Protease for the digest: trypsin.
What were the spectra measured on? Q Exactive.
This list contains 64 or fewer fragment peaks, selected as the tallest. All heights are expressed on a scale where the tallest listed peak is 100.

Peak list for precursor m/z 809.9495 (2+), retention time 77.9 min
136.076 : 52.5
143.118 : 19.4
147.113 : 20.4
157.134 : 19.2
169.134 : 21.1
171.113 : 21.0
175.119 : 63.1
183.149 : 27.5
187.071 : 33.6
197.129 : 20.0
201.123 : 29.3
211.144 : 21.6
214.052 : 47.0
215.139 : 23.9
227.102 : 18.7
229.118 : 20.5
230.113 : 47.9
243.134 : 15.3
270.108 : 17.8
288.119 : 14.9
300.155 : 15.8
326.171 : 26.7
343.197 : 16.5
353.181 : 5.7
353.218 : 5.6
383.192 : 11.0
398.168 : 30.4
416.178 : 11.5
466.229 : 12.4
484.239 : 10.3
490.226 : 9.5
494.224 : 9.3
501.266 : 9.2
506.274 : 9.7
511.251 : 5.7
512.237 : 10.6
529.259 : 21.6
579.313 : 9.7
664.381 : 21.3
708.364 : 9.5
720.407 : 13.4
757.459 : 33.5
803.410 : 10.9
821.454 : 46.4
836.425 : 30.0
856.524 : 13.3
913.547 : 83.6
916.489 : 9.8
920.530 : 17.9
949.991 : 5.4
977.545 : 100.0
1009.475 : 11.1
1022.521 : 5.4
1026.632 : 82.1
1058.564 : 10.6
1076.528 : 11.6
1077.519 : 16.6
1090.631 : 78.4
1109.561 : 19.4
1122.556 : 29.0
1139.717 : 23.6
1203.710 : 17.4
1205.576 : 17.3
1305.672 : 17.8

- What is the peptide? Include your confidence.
  GETQILGVTTLAM(ox)LR
Probability correct: 0.99

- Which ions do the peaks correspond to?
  [(175.12, "y1+"), (506.27, "y4+"), (720.41, "y6+"), (821.45, "y7+"), (920.53, "y8+"), (977.55, "y9+"), (1090.63, "y10+"), (1203.71, "y11+"), (187.07, "b2+"), (288.12, "b3+"), (416.18, "b4+"), (529.26, "b5+"), (757.46, "y7-CH4SO+"), (856.52, "y8-CH4SO+"), (913.55, "y9-CH4SO+"), (1026.63, "y10-CH4SO+"), (1139.72, "y11-CH4SO+"), (270.11, "b3-H2O+"), (398.17, "b4-H2O+"), (511.25, "b5-H2O+"), (512.24, "b5-NH3+"), (501.27, "a5+"), (343.20, "int(TQI)")]

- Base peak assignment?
  The signal at m/z 977.545 corresponds to y9+, namely the last 9 residues (GVTTLAMLR), charge 1+.

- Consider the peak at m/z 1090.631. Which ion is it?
  m/z 1090.631, ion y10+, the last 10 residues (LGVTTLAMLR), charge 1+.

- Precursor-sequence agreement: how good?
  Theoretical m/z 809.9453; mass error +5.2 ppm.

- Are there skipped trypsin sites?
  Count: 0.